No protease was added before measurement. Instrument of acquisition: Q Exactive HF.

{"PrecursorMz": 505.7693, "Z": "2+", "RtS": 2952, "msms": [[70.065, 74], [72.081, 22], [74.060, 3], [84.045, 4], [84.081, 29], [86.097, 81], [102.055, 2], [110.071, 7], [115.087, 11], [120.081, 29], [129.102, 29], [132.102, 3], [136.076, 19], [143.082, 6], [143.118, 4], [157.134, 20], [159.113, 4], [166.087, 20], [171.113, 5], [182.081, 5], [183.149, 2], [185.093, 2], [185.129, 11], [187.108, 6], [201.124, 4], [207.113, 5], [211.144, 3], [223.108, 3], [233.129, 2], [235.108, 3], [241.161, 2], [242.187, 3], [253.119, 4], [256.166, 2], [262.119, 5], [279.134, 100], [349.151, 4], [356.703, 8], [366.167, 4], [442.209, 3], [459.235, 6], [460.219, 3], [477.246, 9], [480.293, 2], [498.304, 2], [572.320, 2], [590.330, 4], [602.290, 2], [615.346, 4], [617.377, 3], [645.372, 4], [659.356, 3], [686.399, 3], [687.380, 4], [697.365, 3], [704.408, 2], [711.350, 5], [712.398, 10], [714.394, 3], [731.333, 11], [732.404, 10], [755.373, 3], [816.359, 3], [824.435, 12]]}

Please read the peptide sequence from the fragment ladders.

From precursor m/z 505.7693 and charge 2+, the neutral mass comes to 1009.524 Da.

In the y series, reading runs from the C-terminus and begins at water plus a proton (19.018):
y1 182.081: +163.063 = Y
y2 279.134: +97.053 = P
y3 366.167: +87.033 = S
y ion 755.373: +389.206 = an unresolved gap
Between the last y ion and the whole peptide (MH+): 255.16 = a gap that fits R + V (order open)

The b series is read from the N-terminus and starts from a proton (1.007):
b2 143.082: +142.075 = a mass that would fit A + A
b3 256.166: +113.084 = L/I
b5 498.304: +242.138 = a gap that fits E + L/I, or K + N (order open)
b6 645.372: +147.068 = F
b7 732.404: +87.032 = S
What remains between the final b ion and the whole peptide (MH+, less water)? 260.12 = a gap that fits L/I + M(+15.99), or P + Y (order open)

So far the sequence reads <gap 142.075>L<gap 242.138>FSPY, with masses in place of the unread parts. L stands for leucine or isoleucine, which have the same mass.

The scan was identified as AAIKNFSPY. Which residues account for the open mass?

AA accounts for the 142.075 gap (calc. 142.074).
KN accounts for the 242.138 gap (calc. 242.138).
Calculated mass 1009.523 Da; observed 1009.524 Da.

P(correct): 0.99
Peak identities: 70.065 Imm-P, 84.081 Imm-K-NH3, 86.097 Imm-L/I, 115.087 a2, 120.081 Imm-F, 136.076 Imm-Y, 143.082 b2, 157.134 int(AI-CO), 182.081 y1, 185.093 int(SP), 185.129 int(AI), 207.113 int(FS-CO), 235.108 int(FS), 242.187 int(IK), 256.166 b3, 262.119 int(NF), 279.134 y2, 349.151 int(NFS), 366.167 y3, 477.246 int(KNFS), 480.293 b5-H2O, 498.304 b5, 617.377 a6, 645.372 b6, 704.408 a7, 714.394 b7-H2O, 732.404 b7, 755.373 y6